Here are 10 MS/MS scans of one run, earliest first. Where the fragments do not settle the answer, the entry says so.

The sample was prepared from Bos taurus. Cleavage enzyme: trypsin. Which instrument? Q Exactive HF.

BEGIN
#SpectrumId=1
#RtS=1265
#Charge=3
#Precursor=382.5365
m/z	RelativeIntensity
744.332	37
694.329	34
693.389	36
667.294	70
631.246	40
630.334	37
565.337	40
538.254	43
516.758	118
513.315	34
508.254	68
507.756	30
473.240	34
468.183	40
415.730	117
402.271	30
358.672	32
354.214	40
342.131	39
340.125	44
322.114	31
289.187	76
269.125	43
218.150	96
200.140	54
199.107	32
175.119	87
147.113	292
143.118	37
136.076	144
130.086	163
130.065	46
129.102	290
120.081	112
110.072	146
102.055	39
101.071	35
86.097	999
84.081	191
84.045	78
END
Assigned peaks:
147.11  y1
218.15  y2
289.19  y3
402.27  y4
565.34  y5
693.39  y6
415.73  y7^2
473.24  y8^2
516.76  y9^2
744.33  b6
129.10  y1-H2O
130.09  y1-NH3
200.14  y2-H2O
507.76  y9-H2O^2
322.11  int SDH-H2O
340.13  int SDH
468.18  int SDHQ
84.05  imm Q-NH3
84.08  imm K-NH3
86.10  imm L/I
101.07  imm Q
110.07  imm H
136.08  imm Y
Rank 1: ISDHQYLAAK (confident, 99%)
Molecular formula: C51H80N14O16; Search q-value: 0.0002

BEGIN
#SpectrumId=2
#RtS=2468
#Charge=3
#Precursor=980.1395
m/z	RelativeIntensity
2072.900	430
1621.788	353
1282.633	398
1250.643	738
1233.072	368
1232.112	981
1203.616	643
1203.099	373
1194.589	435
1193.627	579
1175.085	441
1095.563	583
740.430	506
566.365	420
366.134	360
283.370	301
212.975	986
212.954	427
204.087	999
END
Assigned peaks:
566.37  y5
740.43  y7
1193.63  y12
1250.64  y13
1095.56  y23^2
1203.10  y26^2
1194.59  y26-NH3^2
Rank 1: AESSTGGGTGPSSAGILEQGPSPGDSSPPKPK as its M+1 isotope (tentative, 45%) or AESSTGGGTGPSSAGILEQ[Deamidated]GPSPGDSSPPKPK (doubtful, 5%) or something else (tentative, 50%)
The 1 Da shift has two readings: isotope or deamidation.

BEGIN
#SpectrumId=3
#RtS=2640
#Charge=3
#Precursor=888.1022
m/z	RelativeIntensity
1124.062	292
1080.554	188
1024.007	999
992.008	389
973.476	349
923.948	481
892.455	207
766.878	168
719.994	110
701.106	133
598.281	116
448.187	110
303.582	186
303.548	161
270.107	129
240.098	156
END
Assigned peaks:
766.88  y14^2
923.95  y17^2
973.48  y18^2
1024.01  y19^2
1080.55  y20^2
1124.06  y21^2
992.01  y19-CH4SO^2
270.11  b3-H2O
598.28  b6-H2O
Rank 1: GTEQSITVAQDEGIRPNTTM[Oxidation]EGLAK (tentative, 40%) or something else (tentative, 60%)

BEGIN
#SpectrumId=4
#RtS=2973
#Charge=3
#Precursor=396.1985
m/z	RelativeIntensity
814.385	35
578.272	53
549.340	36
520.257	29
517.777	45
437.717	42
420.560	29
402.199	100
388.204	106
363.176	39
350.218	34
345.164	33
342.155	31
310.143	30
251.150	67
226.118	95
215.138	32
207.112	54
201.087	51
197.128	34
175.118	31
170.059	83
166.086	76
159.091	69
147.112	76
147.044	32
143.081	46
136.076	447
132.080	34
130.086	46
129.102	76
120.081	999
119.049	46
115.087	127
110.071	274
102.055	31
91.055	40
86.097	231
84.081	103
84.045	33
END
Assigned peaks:
166.09  y1
578.27  y5
814.39  y7
520.26  y9^2
342.16  int FGH
363.18  int PQH
84.05  imm Q-NH3
110.07  imm H
120.08  imm F
Rank 1: FPQHVFGHAF (tentative, 55%) or something else (tentative, 45%)

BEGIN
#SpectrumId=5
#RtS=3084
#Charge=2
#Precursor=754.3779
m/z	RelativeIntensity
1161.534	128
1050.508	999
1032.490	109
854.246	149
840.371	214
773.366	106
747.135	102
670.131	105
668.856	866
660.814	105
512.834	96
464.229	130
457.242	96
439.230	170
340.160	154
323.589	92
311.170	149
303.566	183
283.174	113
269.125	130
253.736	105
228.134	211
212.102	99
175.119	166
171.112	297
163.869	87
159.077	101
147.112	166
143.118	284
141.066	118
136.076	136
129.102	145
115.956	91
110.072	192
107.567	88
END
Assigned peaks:
147.11  y1
464.23  y3
840.37  y6
1050.51  y8
171.11  b2
228.13  b3
457.24  b5
129.10  y1-H2O
1032.49  y8-H2O
1161.53  y9-NH3
311.17  b4-H2O
439.23  b5-H2O
143.12  a2
141.07  int GT-H2O
159.08  int GT
773.37  int PITC[Propionamide]TW
Rank 1: VAGTQPITC[Propionamide]TWMK as its M+1 isotope (confident, 99%)
Molecular formula: C66H107N17O19S2; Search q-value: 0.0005

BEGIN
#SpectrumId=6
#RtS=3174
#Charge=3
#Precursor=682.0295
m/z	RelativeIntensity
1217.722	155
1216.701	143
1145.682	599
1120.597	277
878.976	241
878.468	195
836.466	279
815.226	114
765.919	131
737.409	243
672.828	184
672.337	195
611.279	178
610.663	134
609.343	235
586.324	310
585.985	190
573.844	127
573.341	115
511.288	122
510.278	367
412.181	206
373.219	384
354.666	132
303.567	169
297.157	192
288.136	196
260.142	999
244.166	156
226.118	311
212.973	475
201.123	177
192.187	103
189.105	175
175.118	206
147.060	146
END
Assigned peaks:
175.12  y1
373.22  y3
510.28  y4
609.34  y5
737.41  y6
836.47  y7
1145.68  y10
573.34  y10^2
1216.70  y11
765.92  y14^2
878.47  y16^2
585.99  y16^3
288.14  b2
147.06  a1
260.14  a2
226.12  int PQ
297.16  int PQA
412.18  int PQAD
611.28  int PQADQA
573.84  y10^2 isotope
586.32  y16^3 isotope
878.98  y16^2 isotope
Rank 1: C[Propionamide]LPQADQAPLVVQVHPTR as its M+1 isotope (fairly confident, 90%) or C[Propionamide]LPQ[Deamidated]ADQAPLVVQVHPTR (doubtful, 5%)
The 1 Da shift has two readings: isotope or deamidation.
Molecular formula: C89H147N27O26S; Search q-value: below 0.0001

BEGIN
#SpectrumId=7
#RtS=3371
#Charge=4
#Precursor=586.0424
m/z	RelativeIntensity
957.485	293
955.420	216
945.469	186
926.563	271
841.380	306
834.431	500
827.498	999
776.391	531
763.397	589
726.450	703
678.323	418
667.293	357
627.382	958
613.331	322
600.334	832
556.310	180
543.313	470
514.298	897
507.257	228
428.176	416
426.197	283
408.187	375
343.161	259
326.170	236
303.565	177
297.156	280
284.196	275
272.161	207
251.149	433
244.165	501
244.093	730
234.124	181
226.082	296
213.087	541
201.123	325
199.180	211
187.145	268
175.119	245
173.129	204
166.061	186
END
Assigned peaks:
543.31  y5
272.16  y5^2
600.33  y6
763.40  y7
834.43  y8
251.15  b2
678.32  b7
841.38  b8
955.42  b9
945.47  y9-NH3
326.17  int PDL
428.18  int PASGD
Rank 1: IHPASGDYNPDLVQAYGPGLEK (fairly confident, 90%)
Molecular formula: C105H157N27O34; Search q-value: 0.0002

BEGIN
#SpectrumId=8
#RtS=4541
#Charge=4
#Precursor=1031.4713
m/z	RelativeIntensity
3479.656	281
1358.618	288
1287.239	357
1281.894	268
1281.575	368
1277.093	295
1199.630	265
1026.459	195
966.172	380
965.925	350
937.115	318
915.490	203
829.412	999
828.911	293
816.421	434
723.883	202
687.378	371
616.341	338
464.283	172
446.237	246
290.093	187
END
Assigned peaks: -
Rank 1: RGSMYMQQQQPLLSTQDFNM[Oxidation]AADIDPQNADVYHHR as its M+1 isotope (doubtful, 20%) or KFPLLEIPC[Propionamide]VEDDSDEEFFDAPC[Propionamide]SPLEEPLQSPSR as its M+2 isotope (doubtful, 20%) or something else (tentative, 60%)
Different peptides fit this precursor.

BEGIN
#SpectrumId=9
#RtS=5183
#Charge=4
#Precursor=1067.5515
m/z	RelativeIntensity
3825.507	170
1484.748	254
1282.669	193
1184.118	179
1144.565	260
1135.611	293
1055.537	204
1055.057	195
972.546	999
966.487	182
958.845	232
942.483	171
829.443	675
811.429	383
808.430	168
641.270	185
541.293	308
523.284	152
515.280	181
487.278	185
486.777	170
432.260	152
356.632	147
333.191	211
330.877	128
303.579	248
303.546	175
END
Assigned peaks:
333.19  y2
432.26  y3
972.55  y9
486.78  y9^2
1135.61  y10
1282.67  y11
1484.75  y13
829.44  b8
811.43  b8-H2O
541.29  int PGSVTV
487.28  y9^2 isotope
Rank 1: SPPSVTLFPPSTEELN[Deamidated]GNKATLVC[Propionamide]LISDFYPGSVTVVWK as its M+2 isotope (tentative, 40%) or SPPSVTLFPPSTEELNGNKATLVC[Propionamide]LISDFYPGSVTVVWK as its M+3 isotope (doubtful, 10%) or SPPSVTLFPPSTEELNGN[Deamidated]KATLVC[Propionamide]LISDFYPGSVTVVWK as its M+2 isotope (doubtful, 5%) or something else (tentative, 45%)
The 1 Da shift has two readings: isotope or deamidation.

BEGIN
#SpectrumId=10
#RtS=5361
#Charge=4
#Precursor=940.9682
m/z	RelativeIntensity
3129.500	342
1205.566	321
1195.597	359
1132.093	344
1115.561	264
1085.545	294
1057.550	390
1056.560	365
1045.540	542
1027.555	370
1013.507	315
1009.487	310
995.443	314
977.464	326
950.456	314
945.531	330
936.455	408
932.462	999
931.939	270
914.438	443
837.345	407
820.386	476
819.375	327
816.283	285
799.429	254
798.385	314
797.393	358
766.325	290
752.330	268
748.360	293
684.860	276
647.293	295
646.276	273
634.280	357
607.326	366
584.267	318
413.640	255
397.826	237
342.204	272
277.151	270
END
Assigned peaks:
634.28  y6
1056.56  y10
748.36  b7
819.38  b8
932.46  b9
1045.54  b10
914.44  b9-H2O
1027.56  b10-H2O
820.39  b8 isotope
Rank 1: FATAEEVALLC[Propionamide]VYLASDESAYITGNPVIIDGGWSL as its M+2 isotope (tentative, 55%) or FATAEEVALLC[Propionamide]VYLASDESAYITGN[Deamidated]PVIIDGGWSL as its M+1 isotope (doubtful, 5%) or something else (tentative, 40%)
The 1 Da shift has two readings: isotope or deamidation.